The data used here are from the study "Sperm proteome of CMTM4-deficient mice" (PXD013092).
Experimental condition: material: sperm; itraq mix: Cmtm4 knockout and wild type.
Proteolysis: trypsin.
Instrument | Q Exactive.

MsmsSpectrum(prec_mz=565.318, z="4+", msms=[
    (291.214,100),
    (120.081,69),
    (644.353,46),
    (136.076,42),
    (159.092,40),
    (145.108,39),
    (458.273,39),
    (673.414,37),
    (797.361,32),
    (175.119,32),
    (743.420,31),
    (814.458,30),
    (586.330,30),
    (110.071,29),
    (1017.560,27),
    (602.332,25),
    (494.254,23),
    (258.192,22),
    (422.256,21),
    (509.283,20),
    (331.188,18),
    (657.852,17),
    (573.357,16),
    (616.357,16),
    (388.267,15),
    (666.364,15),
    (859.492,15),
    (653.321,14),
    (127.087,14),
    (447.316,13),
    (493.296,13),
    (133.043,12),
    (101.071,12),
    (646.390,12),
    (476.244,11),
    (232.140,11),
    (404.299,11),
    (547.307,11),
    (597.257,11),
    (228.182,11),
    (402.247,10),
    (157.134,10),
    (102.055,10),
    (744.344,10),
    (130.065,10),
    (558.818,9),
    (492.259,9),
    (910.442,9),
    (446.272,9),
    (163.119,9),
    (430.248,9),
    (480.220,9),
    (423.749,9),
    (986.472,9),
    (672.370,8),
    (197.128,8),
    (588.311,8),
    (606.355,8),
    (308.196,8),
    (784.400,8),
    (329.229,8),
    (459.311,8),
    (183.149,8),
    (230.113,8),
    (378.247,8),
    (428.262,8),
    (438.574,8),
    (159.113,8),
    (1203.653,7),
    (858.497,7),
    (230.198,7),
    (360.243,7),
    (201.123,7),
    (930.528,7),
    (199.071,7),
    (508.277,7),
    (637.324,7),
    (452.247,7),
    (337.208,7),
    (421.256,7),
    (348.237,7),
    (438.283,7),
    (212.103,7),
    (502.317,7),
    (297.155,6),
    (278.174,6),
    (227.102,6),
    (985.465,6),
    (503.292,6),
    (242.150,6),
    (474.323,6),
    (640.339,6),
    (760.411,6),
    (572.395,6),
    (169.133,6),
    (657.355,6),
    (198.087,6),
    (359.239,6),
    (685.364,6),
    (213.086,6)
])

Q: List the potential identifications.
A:
1. (itraq4)-LAEWVAIQSVSAWPEK(itraq4)R [confident]

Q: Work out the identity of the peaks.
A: 644.353 = b4, 159.092 = imm(W), 145.108 = whole tag, 458.273 = b3, 673.414 = y4, 175.119 = y1, 743.420 = b5, 814.458 = b6, 1017.560 = y7, 602.332 = y9²⁺, 258.192 = b1, 509.283 = y7²⁺, 657.852 = y10-NH3²⁺, 616.357 = a4, 666.364 = y10²⁺, 859.492 = y5, 447.316 = y2, 101.071 = imm(Q), 102.055 = imm(E), 558.818 = y8²⁺, 430.248 = y5²⁺, 329.229 = b2, 1203.653 = y9, 230.198 = a1, 930.528 = y6, 337.208 = y4²⁺, 657.355 = y10-H2O²⁺

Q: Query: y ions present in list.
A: y1, y2, y4, y5, y6, y7, y8, y9 and y10.

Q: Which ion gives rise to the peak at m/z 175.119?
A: The annotation at m/z 175.119 is y1, which stands for the last residue (R), charge 1+.

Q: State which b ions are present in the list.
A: b1, b2, b3, b4, b5 and b6.

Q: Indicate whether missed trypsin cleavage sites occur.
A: Missed after K16; count 1.